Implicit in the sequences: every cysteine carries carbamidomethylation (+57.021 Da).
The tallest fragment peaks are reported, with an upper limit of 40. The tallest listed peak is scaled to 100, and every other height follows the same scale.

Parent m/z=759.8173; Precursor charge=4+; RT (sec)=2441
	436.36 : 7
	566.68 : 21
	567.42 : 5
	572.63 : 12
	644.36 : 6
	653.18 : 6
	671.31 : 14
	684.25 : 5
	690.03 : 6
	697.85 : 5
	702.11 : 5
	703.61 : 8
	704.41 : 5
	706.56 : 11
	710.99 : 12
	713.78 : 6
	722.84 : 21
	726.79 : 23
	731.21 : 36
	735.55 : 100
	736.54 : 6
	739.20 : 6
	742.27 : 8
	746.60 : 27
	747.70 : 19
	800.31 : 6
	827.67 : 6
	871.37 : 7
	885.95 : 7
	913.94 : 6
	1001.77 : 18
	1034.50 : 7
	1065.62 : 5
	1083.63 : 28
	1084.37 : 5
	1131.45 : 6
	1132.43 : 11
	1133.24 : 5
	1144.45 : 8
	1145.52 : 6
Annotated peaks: 644.36: y11^2, 913.94: y15^2, 703.61: y17^3 +DS[Phospho], 1083.63: y18^2 +G, 722.84: y18^3, 746.60: y19^3 +A, 671.31: b6, 800.31: b7 +E, 871.37: b8 +A, 436.36: b8^2, 1034.50: y18-98^2, 735.55: p-98^4
Best match: EREAANEAGDS[Phospho]S[Phospho]QDEAEEDVKQITVR
ID confidence: very low, 35%
Other candidates: EREAANEAGDS[Phospho]SQDEAEEDVKQIT[Phospho]VR [very low, 35%]; EREAANEAGDSS[Phospho]QDEAEEDVKQIT[Phospho]VR [very low, 20%]
Organism: Mus musculus | Measured neutral mass: 3035.240 Da

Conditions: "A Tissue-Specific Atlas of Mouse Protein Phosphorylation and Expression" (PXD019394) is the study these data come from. The sample originates from Mus musculus. Experimental condition: run type: fraction series; material: testis; extract: phosphopeptides, SCX-IMAC enrichment; fraction: 11. Proteins were cut into peptides with trypsin. Fragmentation was carried out by CID, with LTQ Orbitrap as the instrument. Fragments were measured at unit resolution, so match them within 0.5 m/z.